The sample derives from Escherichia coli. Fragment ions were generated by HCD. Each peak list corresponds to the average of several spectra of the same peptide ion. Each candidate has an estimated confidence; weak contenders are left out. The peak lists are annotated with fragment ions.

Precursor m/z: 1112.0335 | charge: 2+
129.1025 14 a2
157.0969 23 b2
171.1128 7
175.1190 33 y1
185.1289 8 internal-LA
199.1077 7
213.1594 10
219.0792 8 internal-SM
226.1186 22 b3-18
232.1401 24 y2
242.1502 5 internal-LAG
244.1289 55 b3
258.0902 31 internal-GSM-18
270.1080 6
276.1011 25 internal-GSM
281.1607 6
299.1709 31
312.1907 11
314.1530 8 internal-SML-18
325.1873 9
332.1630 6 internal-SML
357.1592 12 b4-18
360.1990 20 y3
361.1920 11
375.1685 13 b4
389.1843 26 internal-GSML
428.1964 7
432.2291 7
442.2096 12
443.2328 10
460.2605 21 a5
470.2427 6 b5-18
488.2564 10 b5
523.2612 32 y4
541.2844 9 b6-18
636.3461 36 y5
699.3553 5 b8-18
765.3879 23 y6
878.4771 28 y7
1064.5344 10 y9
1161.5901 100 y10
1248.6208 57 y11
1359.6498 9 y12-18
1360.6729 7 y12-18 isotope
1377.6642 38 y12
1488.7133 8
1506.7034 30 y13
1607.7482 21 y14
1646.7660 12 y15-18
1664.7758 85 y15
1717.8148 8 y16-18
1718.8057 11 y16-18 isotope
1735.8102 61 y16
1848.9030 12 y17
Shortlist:
1. VGSMLAGTEESPGEIELYQGR (0.99)
Formula: C94H151N25O35S
Protein's organism: Escherichia coli
Stretches of unproven order: V1-G2, G13-E14